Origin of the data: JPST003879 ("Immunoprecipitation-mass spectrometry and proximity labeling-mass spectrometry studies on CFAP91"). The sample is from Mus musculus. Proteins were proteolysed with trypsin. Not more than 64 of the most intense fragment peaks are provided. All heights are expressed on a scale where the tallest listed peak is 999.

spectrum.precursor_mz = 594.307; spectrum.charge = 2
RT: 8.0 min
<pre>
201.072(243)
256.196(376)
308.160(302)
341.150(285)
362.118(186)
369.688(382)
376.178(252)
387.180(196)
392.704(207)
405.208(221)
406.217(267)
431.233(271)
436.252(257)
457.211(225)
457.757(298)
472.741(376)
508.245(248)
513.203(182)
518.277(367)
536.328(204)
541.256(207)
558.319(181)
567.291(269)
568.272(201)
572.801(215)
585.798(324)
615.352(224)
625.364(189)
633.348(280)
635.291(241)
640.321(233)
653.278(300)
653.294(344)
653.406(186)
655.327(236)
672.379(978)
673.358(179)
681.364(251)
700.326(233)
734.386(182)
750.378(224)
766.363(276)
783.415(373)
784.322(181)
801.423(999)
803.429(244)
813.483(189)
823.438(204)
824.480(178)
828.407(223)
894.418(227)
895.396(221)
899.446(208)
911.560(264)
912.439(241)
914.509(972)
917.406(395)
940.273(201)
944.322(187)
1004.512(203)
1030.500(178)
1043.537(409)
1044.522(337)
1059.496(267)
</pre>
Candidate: (cam)-SEIEHLQFK
Estimated confidence: leaning, 65%
Lower-ranked matches: SE(cam)IEHLQFK (doubtful, 20%)
Same sequence; the site is what is uncertain.
Annotated peaks (top candidate): 392.704 is y6-NH3(2+); 405.208 is y3-NH3; 457.757 is y7(2+); 585.798 is precursor-NH3(2+); 635.291 is b5-H2O; 653.294 is b5; 672.379 is y5; 766.363 is b6; 783.415 is y6-H2O; 801.423 is y6; 894.418 is b7; 914.509 is y7; 1043.537 is y8